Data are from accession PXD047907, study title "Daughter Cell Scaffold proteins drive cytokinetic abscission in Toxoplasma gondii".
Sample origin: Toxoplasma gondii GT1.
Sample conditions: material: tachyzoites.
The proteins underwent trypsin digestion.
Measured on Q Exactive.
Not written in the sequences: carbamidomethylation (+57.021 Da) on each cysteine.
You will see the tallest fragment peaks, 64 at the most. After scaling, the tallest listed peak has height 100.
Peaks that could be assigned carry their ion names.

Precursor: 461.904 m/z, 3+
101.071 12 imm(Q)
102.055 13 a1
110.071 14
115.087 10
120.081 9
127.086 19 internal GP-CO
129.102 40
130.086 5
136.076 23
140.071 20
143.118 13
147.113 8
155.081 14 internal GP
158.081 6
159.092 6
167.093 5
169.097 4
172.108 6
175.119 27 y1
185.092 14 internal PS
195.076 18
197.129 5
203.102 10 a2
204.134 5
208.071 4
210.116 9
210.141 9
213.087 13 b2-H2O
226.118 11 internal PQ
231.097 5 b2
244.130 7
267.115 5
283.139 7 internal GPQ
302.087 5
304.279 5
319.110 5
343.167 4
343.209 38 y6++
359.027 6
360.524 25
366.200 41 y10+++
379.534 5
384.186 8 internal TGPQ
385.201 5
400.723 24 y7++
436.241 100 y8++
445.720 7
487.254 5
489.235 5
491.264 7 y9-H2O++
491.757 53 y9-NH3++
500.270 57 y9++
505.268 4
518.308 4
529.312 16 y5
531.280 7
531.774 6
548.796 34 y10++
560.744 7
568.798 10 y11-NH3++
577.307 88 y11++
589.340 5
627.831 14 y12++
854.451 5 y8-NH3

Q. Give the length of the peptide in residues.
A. It contains 13 residues.

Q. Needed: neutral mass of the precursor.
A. 1382.690 Da. Working: subtract the proton mass 1.00728 from the m/z, then multiply by 3.

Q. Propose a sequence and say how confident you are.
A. ETGPQADRPSGIR [confident]